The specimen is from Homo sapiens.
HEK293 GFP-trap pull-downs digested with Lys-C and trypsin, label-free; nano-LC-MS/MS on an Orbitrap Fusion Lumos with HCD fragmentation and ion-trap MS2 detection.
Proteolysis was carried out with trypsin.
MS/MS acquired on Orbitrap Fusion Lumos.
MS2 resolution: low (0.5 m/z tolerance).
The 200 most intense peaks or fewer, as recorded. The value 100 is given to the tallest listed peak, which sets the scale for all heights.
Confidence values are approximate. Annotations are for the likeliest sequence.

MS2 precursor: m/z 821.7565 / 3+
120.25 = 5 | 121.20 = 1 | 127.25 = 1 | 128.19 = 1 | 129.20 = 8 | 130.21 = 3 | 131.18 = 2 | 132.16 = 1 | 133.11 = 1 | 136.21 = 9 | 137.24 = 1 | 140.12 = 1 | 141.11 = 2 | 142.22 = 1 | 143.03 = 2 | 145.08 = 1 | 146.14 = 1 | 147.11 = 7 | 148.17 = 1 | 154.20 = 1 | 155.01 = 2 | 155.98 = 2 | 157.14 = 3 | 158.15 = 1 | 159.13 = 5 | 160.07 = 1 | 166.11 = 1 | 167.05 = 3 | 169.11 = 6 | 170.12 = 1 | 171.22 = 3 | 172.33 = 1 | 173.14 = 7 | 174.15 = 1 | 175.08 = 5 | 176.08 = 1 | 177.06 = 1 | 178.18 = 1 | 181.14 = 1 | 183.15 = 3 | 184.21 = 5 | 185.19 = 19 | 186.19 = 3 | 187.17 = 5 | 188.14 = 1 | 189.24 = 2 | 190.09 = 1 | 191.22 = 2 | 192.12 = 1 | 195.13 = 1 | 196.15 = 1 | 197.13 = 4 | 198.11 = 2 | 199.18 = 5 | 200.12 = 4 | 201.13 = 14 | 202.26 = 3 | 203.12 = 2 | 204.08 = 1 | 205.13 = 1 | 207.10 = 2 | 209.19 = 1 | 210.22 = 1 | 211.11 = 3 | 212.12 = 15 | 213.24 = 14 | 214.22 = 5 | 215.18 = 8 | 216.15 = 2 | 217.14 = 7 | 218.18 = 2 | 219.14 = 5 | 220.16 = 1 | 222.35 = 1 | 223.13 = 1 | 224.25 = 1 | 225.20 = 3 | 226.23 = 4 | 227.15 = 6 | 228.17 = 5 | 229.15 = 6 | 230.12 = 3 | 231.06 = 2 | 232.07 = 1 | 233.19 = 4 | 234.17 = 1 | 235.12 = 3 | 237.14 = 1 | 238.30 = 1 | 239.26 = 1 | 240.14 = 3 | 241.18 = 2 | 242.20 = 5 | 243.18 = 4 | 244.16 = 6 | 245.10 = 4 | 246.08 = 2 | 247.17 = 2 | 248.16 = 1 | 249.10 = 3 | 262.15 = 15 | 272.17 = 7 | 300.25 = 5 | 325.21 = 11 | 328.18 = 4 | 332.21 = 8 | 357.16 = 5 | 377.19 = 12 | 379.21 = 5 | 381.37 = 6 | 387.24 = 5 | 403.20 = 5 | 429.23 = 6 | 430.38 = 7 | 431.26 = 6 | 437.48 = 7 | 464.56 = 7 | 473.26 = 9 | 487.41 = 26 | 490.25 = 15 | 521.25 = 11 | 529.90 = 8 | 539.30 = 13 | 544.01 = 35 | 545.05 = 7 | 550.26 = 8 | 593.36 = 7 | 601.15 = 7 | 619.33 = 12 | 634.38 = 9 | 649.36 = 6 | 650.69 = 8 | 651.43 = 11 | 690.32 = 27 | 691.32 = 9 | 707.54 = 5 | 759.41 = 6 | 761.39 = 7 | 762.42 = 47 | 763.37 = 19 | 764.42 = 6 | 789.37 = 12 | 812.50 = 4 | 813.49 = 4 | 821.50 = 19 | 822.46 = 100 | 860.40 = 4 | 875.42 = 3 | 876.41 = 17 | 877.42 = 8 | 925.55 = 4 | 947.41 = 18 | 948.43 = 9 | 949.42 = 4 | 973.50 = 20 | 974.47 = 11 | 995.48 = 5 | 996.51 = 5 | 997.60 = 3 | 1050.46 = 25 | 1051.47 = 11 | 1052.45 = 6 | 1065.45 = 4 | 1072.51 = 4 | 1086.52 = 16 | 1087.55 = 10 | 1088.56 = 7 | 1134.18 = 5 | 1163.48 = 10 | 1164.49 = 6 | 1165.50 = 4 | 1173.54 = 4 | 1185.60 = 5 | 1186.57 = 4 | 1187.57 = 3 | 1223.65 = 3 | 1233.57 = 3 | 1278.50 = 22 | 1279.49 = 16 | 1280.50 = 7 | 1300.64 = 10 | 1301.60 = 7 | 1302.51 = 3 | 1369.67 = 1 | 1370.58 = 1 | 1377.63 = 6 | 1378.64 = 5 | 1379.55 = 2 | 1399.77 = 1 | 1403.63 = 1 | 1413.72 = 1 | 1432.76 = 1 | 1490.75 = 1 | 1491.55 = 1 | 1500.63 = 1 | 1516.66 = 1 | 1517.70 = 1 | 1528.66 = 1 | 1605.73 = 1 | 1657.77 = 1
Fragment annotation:
* 147.11 = y(1)+ +K
* 262.15 = y(2)+ +D
* 377.19 = y(3)+ +D
* 490.25 = y(4)+ +L
* 619.33 = y(5)+ +E
* 690.32 = y(6)+ +A
* 789.37 = y(7)+ +V
* 876.41 = y(8)+ +S
* 947.41 = y(9)+ +A
* 1050.46 = y(10)+ +C
* 1163.48 = y(11)+ +L
* 1278.50 = y(12)+ +D
* 1377.63 = y(13)+ +V
* 1490.75 = y(14)+ +L
* 521.25 = b(5)+
* 634.38 = b(6)+ +L
* 762.42 = b(7)+ +Q
* 430.38 = b(8)++ +P
* 973.50 = b(9)+ +N
* 487.41 = b(9)++
* 1086.52 = b(10)+ +L
* 544.01 = b(10)++
* 1185.60 = b(11)+ +V
* 593.36 = b(11)++
* 1300.64 = b(12)+ +D
* 1413.72 = b(13)+ +L
* 707.54 = b(13)++
* 244.16 = y(2)-H2O+
* 473.26 = y(4)-NH3+
* 195.13 = b(2)-H2O+
* 185.19 = a(2)+
* 691.32 = y(6)+ iso1
* 763.37 = b(7)+ iso1
* 877.42 = y(8)+ iso1
* 948.43 = y(9)+ iso1
* 974.47 = b(9)+ iso1
* 1051.47 = y(10)+ iso1
* 1087.55 = b(10)+ iso1
* 1164.49 = y(11)+ iso1
* 1186.57 = b(11)+ iso1
* 1279.49 = y(12)+ iso1
* 1301.60 = b(12)+ iso1
* 1378.64 = y(13)+ iso1
* 1491.55 = y(14)+ iso1
First choice: IVNGHLQPNLVDLCASVAELDDK
Assignment confidence: 99%
Modified residues: none; Theoretical neutral mass: 2462.2475 Da; Precursor error: +0.1 ppm; Explained intensity: 45%; Backbone bonds with an ion: 18 of 22; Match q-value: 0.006; Protein match: Nuclear pore complex protein Nup93 (NUP93, Q8N1F7); Position in protein: 196-218; Order taken from the database: I1-H5